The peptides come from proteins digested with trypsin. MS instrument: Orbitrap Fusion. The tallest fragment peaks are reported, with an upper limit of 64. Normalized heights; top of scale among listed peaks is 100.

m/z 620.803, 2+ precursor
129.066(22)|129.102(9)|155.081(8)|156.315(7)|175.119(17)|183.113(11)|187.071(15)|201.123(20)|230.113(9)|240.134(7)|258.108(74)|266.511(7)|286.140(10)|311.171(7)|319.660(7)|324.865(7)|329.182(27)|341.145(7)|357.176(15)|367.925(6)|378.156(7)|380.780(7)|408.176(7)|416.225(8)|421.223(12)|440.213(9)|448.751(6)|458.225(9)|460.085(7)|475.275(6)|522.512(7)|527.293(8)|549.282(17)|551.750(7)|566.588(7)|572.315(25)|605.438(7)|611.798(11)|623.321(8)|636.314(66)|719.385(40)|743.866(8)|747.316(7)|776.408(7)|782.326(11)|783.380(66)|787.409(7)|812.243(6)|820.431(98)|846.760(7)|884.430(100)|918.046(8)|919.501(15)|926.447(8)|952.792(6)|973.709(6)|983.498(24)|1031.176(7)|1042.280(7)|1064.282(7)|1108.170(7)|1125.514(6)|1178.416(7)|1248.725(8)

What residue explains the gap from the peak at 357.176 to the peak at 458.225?
Gap: 101.049 | Match: threonine (T) | Residue mass: 101.048

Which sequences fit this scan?
AGEVTFSQVM[+15.9949]R
Conf.: 99%
Close rivals: -

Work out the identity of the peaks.
884.430 (y7) | 820.431 (y7-CH4SO) | 258.108 (b3) | 783.380 (y6) | 636.314 (y5) | 719.385 (y6-CH4SO) | 329.182 (a4) | 572.315 (y5-CH4SO) | 983.498 (y8) | 129.066 (b2) | 201.123 (VT internal) | 175.119 (y1) | 549.282 (y4) | 187.071 (GE internal) | 919.501 (y8-CH4SO) | 357.176 (b4) | 421.223 (y3) | 611.798 (p-H2O++) | 183.113 (VT-H2O internal) | 286.140 (GEV internal) | 440.213 (b5-H2O) | 230.113 (a3) | 458.225 (b5)

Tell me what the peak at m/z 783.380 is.
m/z 783.380 is identified as y6, representing the last 6 residues (FSQVMR), charge 1+.

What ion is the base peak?
For m/z 884.430, the assignment is y7: the last 7 residues (TFSQVMR), charge 1+.

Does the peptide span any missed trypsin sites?
There are none.